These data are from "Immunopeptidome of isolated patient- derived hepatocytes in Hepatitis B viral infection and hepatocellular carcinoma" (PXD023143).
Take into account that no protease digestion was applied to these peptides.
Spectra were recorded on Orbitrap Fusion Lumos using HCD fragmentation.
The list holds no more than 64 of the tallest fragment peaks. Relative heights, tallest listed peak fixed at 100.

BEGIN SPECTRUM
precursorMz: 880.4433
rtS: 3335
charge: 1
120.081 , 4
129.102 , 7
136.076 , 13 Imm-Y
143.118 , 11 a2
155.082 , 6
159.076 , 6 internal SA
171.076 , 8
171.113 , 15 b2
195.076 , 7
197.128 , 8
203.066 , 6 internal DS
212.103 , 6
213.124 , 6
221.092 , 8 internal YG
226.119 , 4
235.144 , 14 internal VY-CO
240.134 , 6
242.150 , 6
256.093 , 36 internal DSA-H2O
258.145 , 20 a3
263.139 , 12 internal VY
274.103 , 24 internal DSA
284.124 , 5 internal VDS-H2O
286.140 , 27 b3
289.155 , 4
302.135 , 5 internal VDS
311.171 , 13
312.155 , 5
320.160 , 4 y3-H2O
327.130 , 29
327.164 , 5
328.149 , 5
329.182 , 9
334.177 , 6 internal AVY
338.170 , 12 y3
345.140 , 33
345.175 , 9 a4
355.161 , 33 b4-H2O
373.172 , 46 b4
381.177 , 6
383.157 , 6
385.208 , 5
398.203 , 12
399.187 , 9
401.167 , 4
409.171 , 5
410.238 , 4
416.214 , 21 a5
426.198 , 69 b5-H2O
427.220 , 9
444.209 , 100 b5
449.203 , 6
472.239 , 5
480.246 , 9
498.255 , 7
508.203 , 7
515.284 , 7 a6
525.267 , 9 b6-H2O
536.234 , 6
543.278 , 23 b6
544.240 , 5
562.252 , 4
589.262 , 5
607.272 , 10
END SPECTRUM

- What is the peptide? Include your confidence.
  AVDSAVYGV, probability 99%